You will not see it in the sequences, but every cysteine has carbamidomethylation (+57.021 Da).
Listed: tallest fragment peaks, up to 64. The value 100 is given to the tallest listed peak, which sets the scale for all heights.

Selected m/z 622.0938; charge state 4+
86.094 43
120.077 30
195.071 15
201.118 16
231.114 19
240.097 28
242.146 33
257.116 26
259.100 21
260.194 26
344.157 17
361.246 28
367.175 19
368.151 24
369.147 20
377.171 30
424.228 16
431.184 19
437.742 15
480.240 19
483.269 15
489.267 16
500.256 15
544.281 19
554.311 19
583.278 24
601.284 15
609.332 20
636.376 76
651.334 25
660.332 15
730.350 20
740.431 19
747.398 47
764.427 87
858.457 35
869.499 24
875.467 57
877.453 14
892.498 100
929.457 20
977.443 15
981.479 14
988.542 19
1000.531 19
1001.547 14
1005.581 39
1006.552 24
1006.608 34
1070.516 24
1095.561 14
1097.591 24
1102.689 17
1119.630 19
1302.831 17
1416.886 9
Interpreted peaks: 260.194 y2; 361.246 y3; 636.376 y5; 764.427 y6; 892.498 y7; 1005.581 y8; 1070.516 b10; 747.398 y6-NH3; 875.467 y7-NH3; 437.742 y7-H2O 2+; 988.542 y8-NH3; 344.157 int. SQQ; 86.094 immonium L/I
Top candidate: AALSSQQQQQLALLLQQFQTLK
ID confidence: 0.90
Modifications: none
Molecular formula: C110H185N31O34
Matched intensity: 40%
Bond coverage: 7 of 21
Observed mass: 2484.346 Da

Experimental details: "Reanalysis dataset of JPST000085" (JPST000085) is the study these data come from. The sample originates from Homo sapiens. The sample: strain: 585A1 induced pluripotent stem cell line; material: cells. Peptides were produced with trypsin as the protease. The experiment used TripleTOF 5600 as its mass spectrometer.